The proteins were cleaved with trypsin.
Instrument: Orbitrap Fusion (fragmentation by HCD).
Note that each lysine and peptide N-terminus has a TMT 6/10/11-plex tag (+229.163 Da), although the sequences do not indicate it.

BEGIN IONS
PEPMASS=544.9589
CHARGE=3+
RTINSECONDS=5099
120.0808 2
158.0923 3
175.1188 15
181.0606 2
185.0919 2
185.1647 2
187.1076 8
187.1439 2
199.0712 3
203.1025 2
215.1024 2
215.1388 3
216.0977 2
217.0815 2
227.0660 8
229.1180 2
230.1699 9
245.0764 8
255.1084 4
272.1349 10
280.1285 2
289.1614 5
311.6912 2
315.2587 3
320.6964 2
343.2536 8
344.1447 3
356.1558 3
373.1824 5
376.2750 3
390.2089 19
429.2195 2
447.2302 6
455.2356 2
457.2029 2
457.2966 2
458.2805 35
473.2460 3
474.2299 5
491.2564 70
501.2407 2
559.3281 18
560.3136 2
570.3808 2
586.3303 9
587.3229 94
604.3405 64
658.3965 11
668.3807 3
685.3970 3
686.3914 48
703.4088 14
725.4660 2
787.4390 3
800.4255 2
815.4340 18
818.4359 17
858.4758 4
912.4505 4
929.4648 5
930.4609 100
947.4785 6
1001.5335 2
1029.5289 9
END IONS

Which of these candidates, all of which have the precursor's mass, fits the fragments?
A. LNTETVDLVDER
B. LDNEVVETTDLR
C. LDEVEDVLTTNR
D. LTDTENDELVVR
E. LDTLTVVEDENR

C, which is LDEVEDVLTTNR.

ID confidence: 0.99
Labelled peaks: y1-NH3 = 158.0923, y1 = 175.1188, internal TT-H2O = 185.0919, internal DV-CO = 187.1076, internal LT-CO = 187.1439, internal TT = 203.1025, internal DV = 215.1024, internal LT = 215.1388, internal TN = 216.0977, internal DE-CO = 217.0815, internal DE-H2O = 227.0660, internal EV = 229.1180, tag ion = 230.1699, internal DE = 245.0764, y2-NH3 = 272.1349, y2 = 289.1614, a1 = 315.2587, b1 = 343.2536, internal DEV = 344.1447, y3-NH3 = 373.1824, y3 = 390.2089, b2 = 458.2805, y4-H2O = 473.2460, y4-NH3 = 474.2299, y4 = 491.2564, a3 = 559.3281, y5-H2O = 586.3303, b3 = 587.3229, y5 = 604.3405, a4 = 658.3965, b4-H2O = 668.3807, y6-H2O = 685.3970, b4 = 686.3914, y6 = 703.4088, a5 = 787.4390, y7-H2O = 800.4255, b5 = 815.4340, y7 = 818.4359, b6-H2O = 912.4505, y8-H2O = 929.4648, b6 = 930.4609, y8 = 947.4785, a7 = 1001.5335, b7 = 1029.5289